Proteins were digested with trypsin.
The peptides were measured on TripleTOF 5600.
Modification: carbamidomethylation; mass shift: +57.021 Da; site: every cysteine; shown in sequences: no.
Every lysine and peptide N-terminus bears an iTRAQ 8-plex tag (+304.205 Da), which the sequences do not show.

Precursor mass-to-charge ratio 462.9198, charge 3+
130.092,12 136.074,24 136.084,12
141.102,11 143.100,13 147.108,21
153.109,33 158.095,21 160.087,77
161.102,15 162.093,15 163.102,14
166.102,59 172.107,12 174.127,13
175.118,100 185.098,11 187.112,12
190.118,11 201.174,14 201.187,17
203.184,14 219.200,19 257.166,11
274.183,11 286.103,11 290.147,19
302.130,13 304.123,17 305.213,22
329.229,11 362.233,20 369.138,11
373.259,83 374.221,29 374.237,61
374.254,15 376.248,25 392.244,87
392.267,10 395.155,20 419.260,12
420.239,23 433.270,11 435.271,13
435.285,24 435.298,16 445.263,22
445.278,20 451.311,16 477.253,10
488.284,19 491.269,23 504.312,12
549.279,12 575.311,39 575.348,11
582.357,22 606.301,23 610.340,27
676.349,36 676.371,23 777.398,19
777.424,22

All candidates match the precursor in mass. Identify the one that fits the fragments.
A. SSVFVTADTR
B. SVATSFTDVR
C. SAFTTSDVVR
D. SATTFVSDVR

Answer: C
b and y ions matched to peaks: 2 for A, 3 for B, 9 for C and 4 for D.

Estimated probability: 0.99
Marked peaks: 158.095 = y1-NH3; 175.118 = y1; 257.166 = y2-NH3; 274.183 = y2; 305.213 = cleaved tag; 373.259 = y3; 392.244 = b1; 435.285 = a2; 445.278 = b2-H2O; 488.284 = y4; 575.311 = y5; 582.357 = a3; 610.340 = b3; 676.371 = y6; 777.398 = y7